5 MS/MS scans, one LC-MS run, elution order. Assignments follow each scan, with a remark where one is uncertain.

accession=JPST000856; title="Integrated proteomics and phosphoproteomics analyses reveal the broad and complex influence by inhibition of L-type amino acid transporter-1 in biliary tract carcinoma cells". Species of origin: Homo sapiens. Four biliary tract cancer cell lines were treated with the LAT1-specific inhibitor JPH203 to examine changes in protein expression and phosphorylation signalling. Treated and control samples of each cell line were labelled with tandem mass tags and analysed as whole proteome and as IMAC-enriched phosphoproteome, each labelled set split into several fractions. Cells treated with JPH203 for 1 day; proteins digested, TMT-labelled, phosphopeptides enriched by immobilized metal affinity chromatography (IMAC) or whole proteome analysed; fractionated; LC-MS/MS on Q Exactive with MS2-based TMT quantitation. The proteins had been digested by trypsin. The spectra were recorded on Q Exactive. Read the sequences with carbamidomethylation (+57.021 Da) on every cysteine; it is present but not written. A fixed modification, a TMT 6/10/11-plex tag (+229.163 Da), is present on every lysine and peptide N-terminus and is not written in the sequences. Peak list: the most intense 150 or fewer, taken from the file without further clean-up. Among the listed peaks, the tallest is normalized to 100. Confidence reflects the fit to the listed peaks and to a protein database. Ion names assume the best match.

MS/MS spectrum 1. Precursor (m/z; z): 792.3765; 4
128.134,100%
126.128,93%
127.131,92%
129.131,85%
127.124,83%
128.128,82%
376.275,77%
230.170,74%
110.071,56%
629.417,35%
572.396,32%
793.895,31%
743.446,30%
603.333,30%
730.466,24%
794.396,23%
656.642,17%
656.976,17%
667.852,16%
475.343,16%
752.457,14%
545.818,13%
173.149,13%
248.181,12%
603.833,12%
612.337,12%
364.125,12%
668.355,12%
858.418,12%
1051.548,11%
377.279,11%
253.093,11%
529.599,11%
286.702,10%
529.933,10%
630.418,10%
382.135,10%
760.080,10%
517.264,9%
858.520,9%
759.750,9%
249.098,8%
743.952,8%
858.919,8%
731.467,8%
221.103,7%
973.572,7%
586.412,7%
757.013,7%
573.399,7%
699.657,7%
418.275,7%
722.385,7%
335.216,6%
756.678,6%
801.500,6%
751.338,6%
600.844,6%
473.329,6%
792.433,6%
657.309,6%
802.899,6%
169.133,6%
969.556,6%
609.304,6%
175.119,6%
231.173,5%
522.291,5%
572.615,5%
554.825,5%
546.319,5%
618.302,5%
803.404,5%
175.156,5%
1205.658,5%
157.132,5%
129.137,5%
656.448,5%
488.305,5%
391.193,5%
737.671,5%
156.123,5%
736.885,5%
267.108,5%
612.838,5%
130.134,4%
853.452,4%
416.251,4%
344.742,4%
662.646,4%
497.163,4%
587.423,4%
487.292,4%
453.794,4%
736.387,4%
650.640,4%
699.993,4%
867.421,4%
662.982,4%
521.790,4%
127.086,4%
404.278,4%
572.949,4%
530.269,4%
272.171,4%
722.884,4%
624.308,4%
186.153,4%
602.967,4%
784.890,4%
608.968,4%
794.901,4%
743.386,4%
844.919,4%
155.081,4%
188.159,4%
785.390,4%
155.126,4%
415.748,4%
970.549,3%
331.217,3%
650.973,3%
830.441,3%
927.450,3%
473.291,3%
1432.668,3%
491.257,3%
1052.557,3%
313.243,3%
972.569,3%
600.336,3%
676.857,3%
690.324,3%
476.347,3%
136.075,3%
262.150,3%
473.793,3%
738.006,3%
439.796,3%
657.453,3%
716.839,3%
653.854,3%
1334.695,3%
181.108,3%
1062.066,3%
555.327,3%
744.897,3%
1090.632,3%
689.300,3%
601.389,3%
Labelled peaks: y1 at 376.28, y2 at 475.34, y3 at 572.40, y3++ at 286.70, y4 at 629.42, y5 at 730.47, y6 at 801.50, y7 at 858.52, y8 at 972.57, b1 at 331.22, b2++ at 344.74, b3++ at 418.28, b4++ at 453.79, b8 at 1432.67, b8++ at 716.84, b13+++ at 689.30, b5-H3PO4++ at 488.31, b6-H3PO4 at 1090.63, b6-H3PO4++ at 545.82, b7-H3PO4 at 1205.66, b7-H3PO4++ at 603.33, b8-H3PO4 at 1334.70, b8-H3PO4++ at 667.85, b9-H3PO4++ at 736.39, b11-H3PO4++ at 858.42, int. GP-CO at 127.09, int. GP at 155.08, int. EH-H2O at 249.10, int. HD at 253.09, int. EH at 267.11, int. DEH-H2O at 364.13, int. DEH at 382.14, int. DDEH at 497.16, imm(H) at 110.07, tag ion at 230.17, reporter at 126.13, reporter at 127.12, reporter at 127.13, reporter at 128.13, reporter at 128.13, reporter at 129.13, reporter at 129.14, reporter at 130.13, tag ion iso1 at 231.17, y1 iso1 at 377.28, y2 iso1 at 476.35, b6-H3PO4++ iso1 at 546.32, y3 iso1 at 573.40, b7-H3PO4++ iso1 at 603.83, y4 iso1 at 630.42, b8-H3PO4++ iso1 at 668.36, y5 iso1 at 731.47, b9-H3PO4++ iso1 at 736.89, b11-H3PO4++ iso1 at 858.92
Likeliest peptide: TKFAS[+79.9663]DDEHDEHDENGATGPVK
Conf.: confident, 99%

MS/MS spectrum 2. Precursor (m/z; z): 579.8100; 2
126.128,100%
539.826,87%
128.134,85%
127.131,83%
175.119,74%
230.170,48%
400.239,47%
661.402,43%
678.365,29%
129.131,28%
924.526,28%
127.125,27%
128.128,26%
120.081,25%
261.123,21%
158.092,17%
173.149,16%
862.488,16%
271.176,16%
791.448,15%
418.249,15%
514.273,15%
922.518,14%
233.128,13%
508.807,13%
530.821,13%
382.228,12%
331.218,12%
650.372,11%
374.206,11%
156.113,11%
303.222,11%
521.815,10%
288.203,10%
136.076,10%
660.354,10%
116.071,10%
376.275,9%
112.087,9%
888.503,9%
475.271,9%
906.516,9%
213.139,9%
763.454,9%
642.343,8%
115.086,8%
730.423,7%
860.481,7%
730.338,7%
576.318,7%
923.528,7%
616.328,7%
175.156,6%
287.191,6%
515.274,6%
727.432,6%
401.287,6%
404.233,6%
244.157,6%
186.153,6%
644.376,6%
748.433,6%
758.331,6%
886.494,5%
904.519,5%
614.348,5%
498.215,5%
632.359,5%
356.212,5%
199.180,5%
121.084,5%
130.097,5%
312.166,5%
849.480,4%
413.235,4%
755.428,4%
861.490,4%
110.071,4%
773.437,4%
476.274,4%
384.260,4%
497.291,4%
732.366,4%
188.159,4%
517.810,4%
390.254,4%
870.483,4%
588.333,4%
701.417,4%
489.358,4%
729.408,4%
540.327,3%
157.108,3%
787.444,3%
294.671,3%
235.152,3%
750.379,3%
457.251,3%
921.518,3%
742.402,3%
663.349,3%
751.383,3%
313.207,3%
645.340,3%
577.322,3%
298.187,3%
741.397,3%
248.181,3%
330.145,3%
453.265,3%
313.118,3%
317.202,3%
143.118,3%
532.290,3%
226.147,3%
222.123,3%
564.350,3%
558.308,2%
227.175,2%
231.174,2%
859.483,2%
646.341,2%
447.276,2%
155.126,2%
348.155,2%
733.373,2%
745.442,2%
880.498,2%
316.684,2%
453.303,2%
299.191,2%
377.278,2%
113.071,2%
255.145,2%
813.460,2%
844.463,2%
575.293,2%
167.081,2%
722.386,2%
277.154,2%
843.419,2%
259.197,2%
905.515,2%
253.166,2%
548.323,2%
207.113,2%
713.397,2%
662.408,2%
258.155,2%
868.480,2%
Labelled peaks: y1 at 175.12, y2 at 288.20, y3 at 401.29, y4 at 564.35, y5 at 661.40, b1 at 331.22, b2 at 498.22, b4 at 758.33, y1-H2O at 157.11, y1-NH3 at 158.09, y2-NH3 at 271.18, y3-NH3 at 384.26, y5-NH3 at 644.38, y6-H3PO4 at 730.42, b2-H3PO4 at 400.24, b3-H3PO4 at 497.29, b4-H3PO4 at 660.35, b5-H3PO4 at 773.44, a1 at 303.22, a4 at 730.34, precursor-H3PO4++ at 530.82, int. PYI at 374.21, imm(R-NH3) at 112.09, imm(Y) at 136.08, tag ion at 230.17, reporter at 126.13, reporter at 127.13, reporter at 127.13, reporter at 128.13, reporter at 128.13, reporter at 129.13, tag ion iso1 at 231.17, y5 iso1 at 662.41
Likeliest peptide: TS[+79.9663]PYILR
Conf.: confident, 98%

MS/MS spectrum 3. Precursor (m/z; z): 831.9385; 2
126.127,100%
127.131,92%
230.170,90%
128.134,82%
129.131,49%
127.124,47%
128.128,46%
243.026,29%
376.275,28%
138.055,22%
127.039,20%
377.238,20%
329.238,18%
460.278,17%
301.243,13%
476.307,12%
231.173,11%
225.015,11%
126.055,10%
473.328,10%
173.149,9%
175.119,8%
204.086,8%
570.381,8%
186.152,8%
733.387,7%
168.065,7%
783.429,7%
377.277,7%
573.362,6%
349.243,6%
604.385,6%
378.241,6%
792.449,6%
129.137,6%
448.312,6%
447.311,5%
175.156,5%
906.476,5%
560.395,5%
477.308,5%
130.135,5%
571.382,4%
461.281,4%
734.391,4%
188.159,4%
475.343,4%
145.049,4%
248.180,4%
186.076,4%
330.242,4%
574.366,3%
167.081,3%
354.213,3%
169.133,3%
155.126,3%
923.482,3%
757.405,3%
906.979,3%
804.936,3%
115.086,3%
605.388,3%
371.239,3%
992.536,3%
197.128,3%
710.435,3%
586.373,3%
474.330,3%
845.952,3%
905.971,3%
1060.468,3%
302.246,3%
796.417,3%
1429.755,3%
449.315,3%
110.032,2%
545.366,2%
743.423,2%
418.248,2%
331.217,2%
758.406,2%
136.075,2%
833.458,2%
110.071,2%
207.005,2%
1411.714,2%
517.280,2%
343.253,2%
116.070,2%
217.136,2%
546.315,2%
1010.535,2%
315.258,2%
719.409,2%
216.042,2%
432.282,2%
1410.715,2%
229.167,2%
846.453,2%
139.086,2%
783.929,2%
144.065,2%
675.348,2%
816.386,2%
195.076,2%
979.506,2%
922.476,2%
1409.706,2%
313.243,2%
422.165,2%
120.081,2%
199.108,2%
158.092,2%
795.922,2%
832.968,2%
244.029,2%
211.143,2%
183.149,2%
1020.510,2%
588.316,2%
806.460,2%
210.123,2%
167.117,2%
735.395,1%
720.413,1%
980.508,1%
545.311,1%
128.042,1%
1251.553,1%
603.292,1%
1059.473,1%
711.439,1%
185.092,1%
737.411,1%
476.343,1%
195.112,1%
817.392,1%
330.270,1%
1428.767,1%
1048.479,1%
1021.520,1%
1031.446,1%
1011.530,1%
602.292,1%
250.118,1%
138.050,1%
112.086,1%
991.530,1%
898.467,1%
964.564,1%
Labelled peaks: y1 at 376.28, y2 at 475.34, y3 at 604.39, y4 at 719.41, y7++ at 602.29, b1 at 329.24, b2 at 460.28, b3 at 573.36, b4 at 816.39, b6 at 1059.47, y3-H2O at 586.37, a1 at 301.24, a2 at 432.28, a3 at 545.37, imm(Y) at 136.08, imm(Y(ph)) at 216.04, tag ion at 230.17, reporter at 126.13, reporter at 127.12, reporter at 127.13, reporter at 128.13, reporter at 128.13, reporter at 129.13, reporter at 129.14, reporter at 130.14, tag ion iso1 at 231.17, a1 iso1 at 302.25, b1 iso1 at 330.24, y1 iso1 at 377.28, b2 iso1 at 461.28, y2 iso1 at 476.34, b3 iso1 at 574.37, y3 iso1 at 605.39, y4 iso1 at 720.41, b4 iso1 at 817.39
Likeliest peptide: VMIY[+79.9663]QDEVK
Conf.: probable, 90%

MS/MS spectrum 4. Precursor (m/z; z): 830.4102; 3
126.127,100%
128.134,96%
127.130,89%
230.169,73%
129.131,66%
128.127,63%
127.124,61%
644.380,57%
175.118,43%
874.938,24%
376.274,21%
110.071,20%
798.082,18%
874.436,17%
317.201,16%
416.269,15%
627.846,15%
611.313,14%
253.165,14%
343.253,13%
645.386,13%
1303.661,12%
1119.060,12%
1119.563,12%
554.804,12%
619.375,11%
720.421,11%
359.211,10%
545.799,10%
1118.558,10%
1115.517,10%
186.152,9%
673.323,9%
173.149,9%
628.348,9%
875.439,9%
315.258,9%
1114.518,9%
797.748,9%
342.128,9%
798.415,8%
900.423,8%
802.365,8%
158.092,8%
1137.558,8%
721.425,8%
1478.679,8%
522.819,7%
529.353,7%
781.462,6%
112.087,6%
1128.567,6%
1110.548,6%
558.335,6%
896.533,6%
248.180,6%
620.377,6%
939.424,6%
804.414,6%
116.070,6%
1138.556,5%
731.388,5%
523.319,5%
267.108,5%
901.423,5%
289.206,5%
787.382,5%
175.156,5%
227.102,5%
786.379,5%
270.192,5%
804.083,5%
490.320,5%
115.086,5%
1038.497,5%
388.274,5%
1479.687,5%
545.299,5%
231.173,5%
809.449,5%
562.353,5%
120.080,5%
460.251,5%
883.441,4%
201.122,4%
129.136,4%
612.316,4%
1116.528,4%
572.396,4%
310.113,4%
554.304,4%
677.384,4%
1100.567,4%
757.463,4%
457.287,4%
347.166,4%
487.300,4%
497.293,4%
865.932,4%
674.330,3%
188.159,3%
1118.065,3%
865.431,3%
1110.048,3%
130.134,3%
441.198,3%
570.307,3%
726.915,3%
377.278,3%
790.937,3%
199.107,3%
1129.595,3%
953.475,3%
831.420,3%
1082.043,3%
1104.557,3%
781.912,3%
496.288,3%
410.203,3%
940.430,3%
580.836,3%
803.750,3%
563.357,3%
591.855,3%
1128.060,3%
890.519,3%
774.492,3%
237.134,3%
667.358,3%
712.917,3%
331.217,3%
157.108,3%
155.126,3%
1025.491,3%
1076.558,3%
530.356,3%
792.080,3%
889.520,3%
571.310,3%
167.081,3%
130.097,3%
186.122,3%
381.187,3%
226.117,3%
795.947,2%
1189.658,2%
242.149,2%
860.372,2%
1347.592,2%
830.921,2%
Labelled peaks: y1 at 175.12, y3 at 347.17, y4 at 460.25, b1 at 317.20, b2 at 416.27, b3 at 529.35, b4 at 644.38, b5 at 757.46, b6++ at 457.29, b9++ at 627.85, b10++ at 677.38, b11++ at 726.92, y1-H2O at 157.11, y1-NH3 at 158.09, y7-H3PO4 at 673.32, y8-H3PO4 at 802.37, y9-H3PO4 at 939.42, y10-H3PO4 at 1038.50, y11-H3PO4 at 1137.56, y14-H3PO4 at 1478.68, y16-H3PO4++ at 874.44, b6-NH3 at 896.53, b7-NH3++ at 497.29, a1 at 289.21, a2 at 388.27, precursor-H3PO4+++ at 797.75, int. PED at 342.13, int. PEDV at 441.20, int. LRPE at 496.29, imm(H) at 110.07, imm(R-NH3) at 112.09, tag ion at 230.17, reporter at 126.13, reporter at 127.12, reporter at 127.13, reporter at 128.13, reporter at 128.13, reporter at 129.13, reporter at 129.14, reporter at 130.13, tag ion iso1 at 231.17, b3 iso1 at 530.36, b9++ iso1 at 628.35, b4 iso1 at 645.39, y7-H3PO4 iso1 at 674.33, precursor-H3PO4+++ iso1 at 798.08, precursor-H3PO4+++ iso2 at 798.42, y16-H3PO4++ iso1 at 874.94, y16-H3PO4++ iso2 at 875.44, y9-H3PO4 iso1 at 940.43, y11-H3PO4 iso1 at 1138.56, y14-H3PO4 iso1 at 1479.69
Likeliest peptide: SVIDLRPEDVVHES[+79.9663]GSLGDR
Conf.: possible, 60%
Close rivals: SVIDLRPEDVVHESGS[+79.9663]LGDR (possible, 40%)
The peaks do not settle the modification site.

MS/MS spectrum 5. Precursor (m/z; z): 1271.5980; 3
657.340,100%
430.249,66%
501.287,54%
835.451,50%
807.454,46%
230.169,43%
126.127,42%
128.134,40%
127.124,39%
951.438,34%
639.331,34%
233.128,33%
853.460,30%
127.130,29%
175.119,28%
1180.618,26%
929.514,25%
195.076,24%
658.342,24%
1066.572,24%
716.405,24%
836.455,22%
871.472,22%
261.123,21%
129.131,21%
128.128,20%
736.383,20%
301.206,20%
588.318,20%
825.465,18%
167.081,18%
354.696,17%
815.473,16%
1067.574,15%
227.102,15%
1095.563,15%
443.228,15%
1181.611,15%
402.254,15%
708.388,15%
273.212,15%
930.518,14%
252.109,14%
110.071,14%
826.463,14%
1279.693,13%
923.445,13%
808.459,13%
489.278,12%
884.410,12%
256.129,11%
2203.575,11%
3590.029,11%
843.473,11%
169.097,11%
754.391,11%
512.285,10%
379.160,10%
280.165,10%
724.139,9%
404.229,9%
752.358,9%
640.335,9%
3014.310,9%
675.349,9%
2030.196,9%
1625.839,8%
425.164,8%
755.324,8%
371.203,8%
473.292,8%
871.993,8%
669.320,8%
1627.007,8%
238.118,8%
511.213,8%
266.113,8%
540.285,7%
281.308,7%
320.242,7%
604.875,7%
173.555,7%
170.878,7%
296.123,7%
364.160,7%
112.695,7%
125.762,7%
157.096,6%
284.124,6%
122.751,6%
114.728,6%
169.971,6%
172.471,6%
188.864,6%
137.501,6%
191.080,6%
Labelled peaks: y1 at 175.12, y4 at 489.28, y6 at 716.41, y7 at 815.47, y8 at 929.51, y9 at 1066.57, y10 at 1180.62, y11 at 1279.69, y15 at 1625.84, b1 at 301.21, b2 at 430.25, b3 at 501.29, b4 at 588.32, b5 at 755.32, b7 at 951.44, y3-NH3 at 371.20, b5-H3PO4 at 657.34, b6-H3PO4 at 754.39, b7-H3PO4 at 853.46, a1 at 273.21, a2 at 402.25, a3 at 473.29, a7 at 923.45, int. PA at 169.10, int. PE at 227.10, int. PY-CO at 233.13, int. PAS-H2O at 238.12, int. NH at 252.11, int. PAS at 256.13, int. PY at 261.12, int. NLTN at 443.23, imm(H) at 110.07, tag ion at 230.17, reporter at 126.13, reporter at 127.12, reporter at 127.13, reporter at 128.13, reporter at 128.13, reporter at 129.13, b5-H3PO4 iso1 at 658.34, y8 iso1 at 930.52, y9 iso1 at 1067.57
Likeliest peptide: AEASS[+79.9663]PVPYLS[+79.9663]PETNPASSTSAVNHNVNLTNVR
Conf.: possible, 55%
Close rivals: AEASS[+79.9663]PVPY[+79.9663]LSPETNPASSTSAVNHNVNLTNVR (unlikely, 15%); AEASS[+79.9663]PVPYLSPETNPAS[+79.9663]STSAVNHNVNLTNVR (unlikely, 10%); AEASS[+79.9663]PVPYLSPET[+79.9663]NPASSTSAVNHNVNLTNVR (unlikely, 10%)
The peaks do not settle the modification site.